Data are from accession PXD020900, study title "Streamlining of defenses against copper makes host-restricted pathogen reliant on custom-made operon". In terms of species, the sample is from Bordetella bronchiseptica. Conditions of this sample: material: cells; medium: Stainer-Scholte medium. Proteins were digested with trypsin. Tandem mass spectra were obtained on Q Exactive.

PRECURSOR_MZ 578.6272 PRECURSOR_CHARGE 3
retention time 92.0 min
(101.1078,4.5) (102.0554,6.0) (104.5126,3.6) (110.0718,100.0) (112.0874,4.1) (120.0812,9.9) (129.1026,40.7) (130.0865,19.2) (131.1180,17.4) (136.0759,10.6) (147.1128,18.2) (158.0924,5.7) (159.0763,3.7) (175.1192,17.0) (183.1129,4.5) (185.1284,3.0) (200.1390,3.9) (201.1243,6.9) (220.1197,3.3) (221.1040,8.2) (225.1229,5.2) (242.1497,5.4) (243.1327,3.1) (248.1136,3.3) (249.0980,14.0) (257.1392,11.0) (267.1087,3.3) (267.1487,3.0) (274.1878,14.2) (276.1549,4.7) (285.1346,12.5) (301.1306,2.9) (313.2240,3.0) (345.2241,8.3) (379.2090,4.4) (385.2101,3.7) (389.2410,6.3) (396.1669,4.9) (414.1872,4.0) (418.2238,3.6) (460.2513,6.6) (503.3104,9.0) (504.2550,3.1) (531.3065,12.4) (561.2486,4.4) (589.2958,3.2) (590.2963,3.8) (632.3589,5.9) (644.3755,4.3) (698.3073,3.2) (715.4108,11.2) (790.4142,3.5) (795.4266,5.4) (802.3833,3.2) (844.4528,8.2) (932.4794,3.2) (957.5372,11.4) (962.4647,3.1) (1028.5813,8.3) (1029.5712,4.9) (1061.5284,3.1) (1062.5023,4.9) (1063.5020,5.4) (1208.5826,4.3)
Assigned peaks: 147.11 -> y(1) +K; 276.15 -> y(2) +E; 389.24 -> y(3) +L; 632.36 -> y(5) +KD; 795.43 -> y(6) +Y; 932.48 -> y(7) +H; 1061.53 -> y(8) +E; 1208.58 -> y(9) +F; 242.15 -> b(2) +IQ; 379.21 -> b(3) +H; 802.38 -> b(6) +FFE; 129.10 -> y(1)-H2O; 130.09 -> y(1)-NH3; 225.12 -> b(2)-NH3; 561.25 -> HFFE internal; 101.11 -> imm K; 102.06 -> imm E; 110.07 -> imm H; 120.08 -> imm F; 136.08 -> imm Y
Possible peptides:
1) IQHFFEHYKDLEK (confidence 99%)
PTMs: none
Chemical formula: C82H116N20O22
Calculated mass: 1732.8573 Da
Precursor mass error: +1.4 ppm
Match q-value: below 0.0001
Taxon: Bordetella bronchiseptica
Observed mass: 1732.860 Da
Order not fixed by the main ion series: I1-Q2, K9-D10
Likely co-fragmented peptide: RFNLHTGDSIEGEVR, charge 3, m/z 577.29; its peaks: 175.12 -> y(1); 274.19 -> y(2); 460.25 -> y(4); 531.31 -> b(4); 589.30 -> y(5); 1062.50 -> y(10)